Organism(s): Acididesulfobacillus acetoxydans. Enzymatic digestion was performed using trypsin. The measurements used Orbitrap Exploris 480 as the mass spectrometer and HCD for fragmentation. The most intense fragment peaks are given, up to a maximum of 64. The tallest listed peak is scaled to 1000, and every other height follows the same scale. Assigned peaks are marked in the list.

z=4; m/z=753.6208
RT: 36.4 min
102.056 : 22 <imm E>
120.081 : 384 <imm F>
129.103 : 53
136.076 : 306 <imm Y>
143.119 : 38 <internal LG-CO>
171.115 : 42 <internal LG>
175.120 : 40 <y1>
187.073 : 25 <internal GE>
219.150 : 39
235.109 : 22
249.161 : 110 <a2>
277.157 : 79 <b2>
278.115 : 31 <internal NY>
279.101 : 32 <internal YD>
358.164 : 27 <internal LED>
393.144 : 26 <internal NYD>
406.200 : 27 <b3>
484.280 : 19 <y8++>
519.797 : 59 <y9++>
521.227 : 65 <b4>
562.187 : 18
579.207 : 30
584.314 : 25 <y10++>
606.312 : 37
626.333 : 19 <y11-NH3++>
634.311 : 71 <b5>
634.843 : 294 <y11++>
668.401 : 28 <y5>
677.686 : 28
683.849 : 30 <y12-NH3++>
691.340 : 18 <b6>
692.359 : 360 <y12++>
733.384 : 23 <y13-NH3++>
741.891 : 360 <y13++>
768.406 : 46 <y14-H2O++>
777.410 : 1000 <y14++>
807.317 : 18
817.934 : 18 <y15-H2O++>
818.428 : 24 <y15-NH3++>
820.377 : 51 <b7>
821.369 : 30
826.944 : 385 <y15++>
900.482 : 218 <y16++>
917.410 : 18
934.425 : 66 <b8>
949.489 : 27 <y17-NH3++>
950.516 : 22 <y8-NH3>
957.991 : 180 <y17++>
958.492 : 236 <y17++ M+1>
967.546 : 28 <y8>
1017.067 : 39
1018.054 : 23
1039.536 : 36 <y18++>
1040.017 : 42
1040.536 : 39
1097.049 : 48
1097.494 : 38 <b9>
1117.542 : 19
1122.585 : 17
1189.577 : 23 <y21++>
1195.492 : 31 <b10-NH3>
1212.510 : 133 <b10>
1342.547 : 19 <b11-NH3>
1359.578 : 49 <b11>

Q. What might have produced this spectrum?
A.
#1 YLEDLGENYDFVAVDTEAGLEHISRR: 99%